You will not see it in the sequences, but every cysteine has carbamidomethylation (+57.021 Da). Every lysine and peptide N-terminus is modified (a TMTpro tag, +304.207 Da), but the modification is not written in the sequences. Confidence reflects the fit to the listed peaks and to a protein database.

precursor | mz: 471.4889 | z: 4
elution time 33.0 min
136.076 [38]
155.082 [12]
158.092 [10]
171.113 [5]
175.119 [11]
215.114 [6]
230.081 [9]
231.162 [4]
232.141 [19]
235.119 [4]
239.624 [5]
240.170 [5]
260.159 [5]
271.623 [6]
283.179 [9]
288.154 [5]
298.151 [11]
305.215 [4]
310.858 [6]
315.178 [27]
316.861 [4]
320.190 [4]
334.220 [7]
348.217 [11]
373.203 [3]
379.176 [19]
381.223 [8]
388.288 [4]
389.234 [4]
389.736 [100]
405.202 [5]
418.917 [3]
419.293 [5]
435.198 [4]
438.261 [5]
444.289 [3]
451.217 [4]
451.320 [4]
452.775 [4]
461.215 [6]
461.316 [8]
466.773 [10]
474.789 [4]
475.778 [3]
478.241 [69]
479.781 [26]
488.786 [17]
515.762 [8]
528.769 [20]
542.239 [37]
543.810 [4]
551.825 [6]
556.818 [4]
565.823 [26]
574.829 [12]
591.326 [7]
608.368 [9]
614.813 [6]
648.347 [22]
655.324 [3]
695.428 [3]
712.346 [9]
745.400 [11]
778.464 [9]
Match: RPHT[Phospho]PTPGIYM[Oxidation]GR
Probability correct: 99%
Precursor error: +1.0 ppm; Matched intensity: 73%; Cleavages seen: 9 of 12; Source protein: Transformer-2 protein homolog beta (Tra2b, P62996); Position in protein: 198-210; Precursor neutral mass: 1881.926 Da
Assigned peaks:
136.076 [38] immonium Y
155.082 [12] internal PG
158.092 [10] y(1)-NH3
171.113 [5] internal GI
175.119 [11] y(1)
215.114 [6] y(2)-NH3
230.081 [9] unknown
231.162 [4] b(1) 2+
232.141 [19] y(2)
235.119 [4] internal PH
239.624 [5] y(4)-CH4SO 2+
240.170 [5] unknown
260.159 [5] unknown
271.623 [6] y(4) 2+
283.179 [9] unknown
288.154 [5] unknown
298.151 [11] unknown
305.215 [4] intact tag
310.858 [6] unknown
315.178 [27] y(3)-CH4SO
316.861 [4] unknown
320.190 [4] unknown
334.220 [7] unknown
348.217 [11] b(3) 2+
373.203 [3] y(7)-CH4SO 2+
379.176 [19] y(3)
381.223 [8] unknown
388.288 [4] unknown
389.234 [4] unknown
389.736 [100] b(4)-H3PO4 2+
405.202 [5] y(7) 2+
418.917 [3] unknown
419.293 [5] unknown
435.198 [4] unknown
438.261 [5] b(5)-H3PO4 2+
444.289 [3] unknown
451.217 [4] unknown
451.320 [4] unknown
452.775 [4] unknown
461.215 [6] unknown
461.316 [8] b(1)
466.773 [10] unknown
474.789 [4] unknown
475.778 [3] unknown
478.241 [69] b(5)-H2O 2+
479.781 [26] unknown
488.786 [17] b(6)-H3PO4 2+
515.762 [8] unknown
528.769 [20] b(6)-H2O 2+
542.239 [37] y(4)
543.810 [4] unknown
551.825 [6] unknown
556.818 [4] unknown
565.823 [26] b(8)-H3PO4 2+
574.829 [12] unknown
591.326 [7] y(5)-CH4SO
608.368 [9] unknown
614.813 [6] b(8) 2+
648.347 [22] y(6)-CH4SO
655.324 [3] y(5)
695.428 [3] b(3)
712.346 [9] y(6)
745.400 [11] y(7)-CH4SO
778.464 [9] b(4)-H3PO4

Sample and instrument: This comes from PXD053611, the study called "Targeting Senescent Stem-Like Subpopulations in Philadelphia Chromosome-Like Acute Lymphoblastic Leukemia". Sample organism: Mus musculus. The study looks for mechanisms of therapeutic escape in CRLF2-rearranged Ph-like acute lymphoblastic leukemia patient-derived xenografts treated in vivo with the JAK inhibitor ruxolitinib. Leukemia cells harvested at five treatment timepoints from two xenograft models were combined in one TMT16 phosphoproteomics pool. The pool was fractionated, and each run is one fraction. The sample: run type: fraction series; material: leukemia cells from xenograft; health: CRLF2-rearranged Ph-like B-cell acute lymphoblastic leukemia; treatment: ruxolitinib in vivo; extract: TiO2 phosphopeptide enrichment; mixed channels: ruxolitinib 0, 3, 7, 28, 56 days in two xenograft models; fraction: 14. Digested with trypsin. For these measurements the instrument was Q Exactive HF and fragmentation was done by HCD.